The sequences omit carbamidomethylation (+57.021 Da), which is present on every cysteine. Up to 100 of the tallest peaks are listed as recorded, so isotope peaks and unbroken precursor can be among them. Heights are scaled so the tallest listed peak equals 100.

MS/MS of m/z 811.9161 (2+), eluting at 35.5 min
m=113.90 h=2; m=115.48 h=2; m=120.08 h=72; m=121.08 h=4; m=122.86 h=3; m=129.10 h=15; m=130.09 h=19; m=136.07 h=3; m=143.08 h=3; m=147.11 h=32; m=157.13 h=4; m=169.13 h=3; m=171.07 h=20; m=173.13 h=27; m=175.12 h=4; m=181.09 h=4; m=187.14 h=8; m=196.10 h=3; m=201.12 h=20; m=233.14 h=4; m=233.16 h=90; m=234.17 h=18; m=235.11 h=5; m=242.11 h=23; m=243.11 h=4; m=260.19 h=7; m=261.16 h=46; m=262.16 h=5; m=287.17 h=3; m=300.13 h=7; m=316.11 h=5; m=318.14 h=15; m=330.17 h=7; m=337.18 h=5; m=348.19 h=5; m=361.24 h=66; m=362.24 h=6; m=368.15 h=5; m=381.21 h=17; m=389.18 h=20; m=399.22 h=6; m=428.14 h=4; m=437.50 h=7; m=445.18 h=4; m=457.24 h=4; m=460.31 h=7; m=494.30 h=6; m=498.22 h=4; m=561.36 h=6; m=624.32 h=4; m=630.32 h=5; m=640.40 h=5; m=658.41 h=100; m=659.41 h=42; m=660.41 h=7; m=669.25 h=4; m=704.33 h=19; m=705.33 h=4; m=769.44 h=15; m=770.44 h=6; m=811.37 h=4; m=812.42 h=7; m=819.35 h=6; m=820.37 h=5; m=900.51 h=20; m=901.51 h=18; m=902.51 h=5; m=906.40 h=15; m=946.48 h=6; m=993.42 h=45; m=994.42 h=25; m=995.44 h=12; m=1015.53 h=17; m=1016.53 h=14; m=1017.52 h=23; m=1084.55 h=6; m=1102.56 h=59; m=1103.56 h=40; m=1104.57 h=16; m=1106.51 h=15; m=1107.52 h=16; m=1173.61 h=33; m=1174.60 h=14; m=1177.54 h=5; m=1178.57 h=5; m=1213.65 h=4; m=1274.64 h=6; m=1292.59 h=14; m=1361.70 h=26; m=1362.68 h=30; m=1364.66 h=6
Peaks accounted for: y6 at 658.41, a2 at 233.16, immonium F at 120.08, y3 at 361.24, y10 at 1102.56, b2 at 261.16, y6 M+1 at 659.41, y10 M+1 at 1103.56, y11 at 1173.61, y1 at 147.11, int(TV-28) at 173.13, y13 at 1361.70, y8 at 900.51, int(TV) at 201.12, y1-17 at 130.09, b7-18 at 704.33, a2 M+1 at 234.17, y8 M+1 at 901.51, y9 at 1015.53, y10 M+2 at 1104.57, y1-18 at 129.10, y7-17 at 769.44, y11 M+1 at 1174.60, y9 M+1 at 1016.53, b3-18 at 330.17, y4 at 460.31, y6 M+2 at 660.41, y2 at 260.19, y12 at 1274.64, y5 at 561.36, int(PTVT) at 399.22, y10-18 at 1084.55, b8-17 at 819.35, y3 M+1 at 362.24, y7-17 M+1 at 770.44, y8 M+2 at 902.51, b3 at 348.19, int(FS) at 235.11, b2 M+1 at 262.16, y6-18 at 640.40, b7-18 M+1 at 705.33, immonium F M+1 at 121.08, int(NQ) at 243.11
Call: IFSTASDNQPTVTIK with an M+1 precursor (0.90)
Bond coverage: 12 of 14; Observed mass: 1621.818 Da (M+1 peak)

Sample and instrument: In terms of species, the sample is from Homo sapiens. These are HCD spectra.